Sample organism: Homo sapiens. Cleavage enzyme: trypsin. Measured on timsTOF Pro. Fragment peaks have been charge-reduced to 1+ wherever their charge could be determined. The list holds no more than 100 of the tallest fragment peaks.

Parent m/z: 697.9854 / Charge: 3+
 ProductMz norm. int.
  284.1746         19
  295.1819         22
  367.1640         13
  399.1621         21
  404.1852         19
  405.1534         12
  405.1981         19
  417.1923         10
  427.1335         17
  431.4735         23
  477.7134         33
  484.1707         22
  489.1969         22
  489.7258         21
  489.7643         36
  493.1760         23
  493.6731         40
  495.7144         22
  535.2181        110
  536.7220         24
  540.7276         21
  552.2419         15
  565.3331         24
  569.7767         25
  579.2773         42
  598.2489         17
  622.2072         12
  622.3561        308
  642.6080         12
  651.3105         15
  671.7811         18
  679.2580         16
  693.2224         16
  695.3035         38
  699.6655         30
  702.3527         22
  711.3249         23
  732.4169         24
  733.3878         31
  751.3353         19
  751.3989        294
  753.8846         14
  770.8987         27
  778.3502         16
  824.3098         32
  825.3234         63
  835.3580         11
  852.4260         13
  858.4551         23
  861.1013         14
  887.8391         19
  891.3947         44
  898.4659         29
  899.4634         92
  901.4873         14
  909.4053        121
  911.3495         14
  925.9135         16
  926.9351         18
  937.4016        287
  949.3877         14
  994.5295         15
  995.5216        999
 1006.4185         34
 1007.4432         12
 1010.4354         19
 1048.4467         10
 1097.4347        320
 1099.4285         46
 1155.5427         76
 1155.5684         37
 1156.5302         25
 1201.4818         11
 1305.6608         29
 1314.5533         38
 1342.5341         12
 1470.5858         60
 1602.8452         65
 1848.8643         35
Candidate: GWGPHC[Carbamidomethyl]EIC[Carbamidomethyl]PFQ[Deamidated]GTVAFK
Est. probability: 0.90
Modified residues: carbamidomethylation on C6, carbamidomethylation on C9 and deamidation on Q12
Formula: C95H134N24O26S2
Matched intensity: 62%
Source protein: Fibrillin-1 (FBN1, P35555)
Protein's organism: Homo sapiens
Peaks accounted for: 565.3331 y5; 622.3561 y6; 751.3989 y7; 898.4659 y8; 995.5216 y9; 1155.5427 y10; 1848.8643 y16; 824.3098 b7; 937.4016 b8; 1097.4347 b9; 1470.5858 b12; 733.3878 y7-H2O; 569.7767 y10-NH3^2; 909.4053 a8